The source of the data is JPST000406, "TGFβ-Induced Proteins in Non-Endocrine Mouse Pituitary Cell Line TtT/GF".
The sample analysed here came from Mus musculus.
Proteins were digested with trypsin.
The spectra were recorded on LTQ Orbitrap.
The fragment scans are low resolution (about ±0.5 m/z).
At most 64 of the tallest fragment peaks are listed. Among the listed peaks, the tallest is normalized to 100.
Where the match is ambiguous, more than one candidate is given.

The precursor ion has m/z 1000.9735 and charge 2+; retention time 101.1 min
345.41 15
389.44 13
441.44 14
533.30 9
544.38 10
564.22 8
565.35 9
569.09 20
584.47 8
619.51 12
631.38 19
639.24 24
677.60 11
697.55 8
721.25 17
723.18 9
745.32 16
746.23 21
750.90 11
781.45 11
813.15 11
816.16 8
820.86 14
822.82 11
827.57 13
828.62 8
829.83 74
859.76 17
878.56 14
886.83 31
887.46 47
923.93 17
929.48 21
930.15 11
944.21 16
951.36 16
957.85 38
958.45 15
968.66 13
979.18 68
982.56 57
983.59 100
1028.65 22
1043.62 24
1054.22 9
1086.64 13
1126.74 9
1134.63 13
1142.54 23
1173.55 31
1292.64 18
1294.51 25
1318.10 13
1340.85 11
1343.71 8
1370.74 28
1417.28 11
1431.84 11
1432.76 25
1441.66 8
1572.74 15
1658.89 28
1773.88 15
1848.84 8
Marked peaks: b(5) 569.09; y(5) 631.38; b(6) 697.55; y(6) 746.23; y(13) 2+ 781.45; y(14) 2+ 829.83; y(15) 2+ 887.46; y(16) 2+ 944.21; y(8) 958.45; b(9) 1043.62; y(9) 1086.64; b(10) 1142.54; y(10) 1173.55; b(12) 1370.74; y(12) 1432.76; b(13) 1441.66; b(14) 1572.74; y(14) 1658.89; y(15) 1773.88; b(16) 1848.84
Shortlist: {"NLDPEQMSQVLDAMFEK[Label:13C(6)]": "99%"}
PTMs: a heavy SILAC label on K17 | Theoretical neutral mass: 1999.9326 Da | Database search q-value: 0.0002 | Source protein: cAMP-dependent protein kinase type II-beta regulatory subunit (Prkar2b, P31324) | Protein positions: 155-171 | Species: Mus musculus